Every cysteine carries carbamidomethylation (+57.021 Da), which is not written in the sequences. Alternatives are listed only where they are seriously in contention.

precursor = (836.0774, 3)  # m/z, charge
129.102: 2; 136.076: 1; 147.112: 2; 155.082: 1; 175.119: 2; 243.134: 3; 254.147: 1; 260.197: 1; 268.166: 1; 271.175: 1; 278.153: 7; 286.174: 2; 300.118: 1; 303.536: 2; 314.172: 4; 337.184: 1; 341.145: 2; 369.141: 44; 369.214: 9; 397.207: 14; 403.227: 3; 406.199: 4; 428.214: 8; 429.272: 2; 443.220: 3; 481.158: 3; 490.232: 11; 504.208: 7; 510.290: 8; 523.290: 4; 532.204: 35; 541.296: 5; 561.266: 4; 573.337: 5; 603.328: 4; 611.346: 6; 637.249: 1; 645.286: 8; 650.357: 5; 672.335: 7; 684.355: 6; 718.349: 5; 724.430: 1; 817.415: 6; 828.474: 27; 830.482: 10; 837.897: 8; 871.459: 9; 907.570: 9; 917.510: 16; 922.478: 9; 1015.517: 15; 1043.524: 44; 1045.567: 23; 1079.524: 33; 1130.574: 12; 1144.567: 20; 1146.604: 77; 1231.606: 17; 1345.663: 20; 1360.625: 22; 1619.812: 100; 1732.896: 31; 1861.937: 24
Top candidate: (-17.03)-QEQYLEIPSDKIEFNKAPDMK [almost certain]
Modifications: cyclisation to pyroglutamate on the N-terminus; Theoretical neutral mass: 2505.2097 Da; Share of listed intensity explained: 44%; Stretches of unproven order: Q1-Q3, P8-I12, E13-K16, P18-D19
Annotation: y1-H2O 129.102; Y immonium 136.076; y1 147.112; internal-LE 243.134; y2 278.153; internal-PSD 300.118; a3 341.145; b3 369.141; internal-YLE 406.199; internal-PSDK 428.214; y4 490.232; a4 504.208; b4 532.204; internal-PSDKI 541.296; y5 561.266; b5 645.286; y6-NH3 672.335; y9 1079.524; y14 1619.812; y15 1732.896; y16 1861.937

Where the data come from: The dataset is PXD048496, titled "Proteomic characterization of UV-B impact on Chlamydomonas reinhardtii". Taxon: Chlamydomonas reinhardtii. Experimental condition: material: cells, membrane-enriched pellet; treatment: control (UV-B blocked); time: 16 h; medium: High Salt Medium. Protein digestion was performed with trypsin. Run on Q Exactive HF.